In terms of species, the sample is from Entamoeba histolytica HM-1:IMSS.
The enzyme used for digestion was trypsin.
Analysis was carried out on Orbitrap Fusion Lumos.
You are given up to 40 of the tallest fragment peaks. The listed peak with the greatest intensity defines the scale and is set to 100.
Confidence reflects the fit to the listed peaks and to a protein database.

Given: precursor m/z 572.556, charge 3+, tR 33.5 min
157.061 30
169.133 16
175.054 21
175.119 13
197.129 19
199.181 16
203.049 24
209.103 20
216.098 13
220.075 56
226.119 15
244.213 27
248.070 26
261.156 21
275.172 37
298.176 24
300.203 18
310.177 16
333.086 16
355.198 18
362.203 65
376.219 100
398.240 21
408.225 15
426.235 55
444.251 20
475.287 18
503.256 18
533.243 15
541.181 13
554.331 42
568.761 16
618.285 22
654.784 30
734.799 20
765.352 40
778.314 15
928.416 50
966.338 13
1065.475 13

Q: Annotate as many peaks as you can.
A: a2 (220.08), y7 (928.42), y6 (765.35), y11(2+) (654.78), b2 (248.07), y5 (618.29), y2 (261.16), y12(2+) (734.80), y4 (503.26), y9(2+) (568.76), internal C[+57.0215]GD (333.09), y13(2+) (778.31), y8(2+) (533.24), y8 (1065.48)

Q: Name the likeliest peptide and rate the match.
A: C[+57.0215]SC[+57.0215]GDAHYFDQNNK
Chance of being right: 0.99

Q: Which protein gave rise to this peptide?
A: Gal/GalNAc lectin subunit Igl2 (EHI_065330, C4M6L0), residues 539 to 552.

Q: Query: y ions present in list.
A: y2, y4, y5, y6, y7, y8, y9, y11, y12 and y13.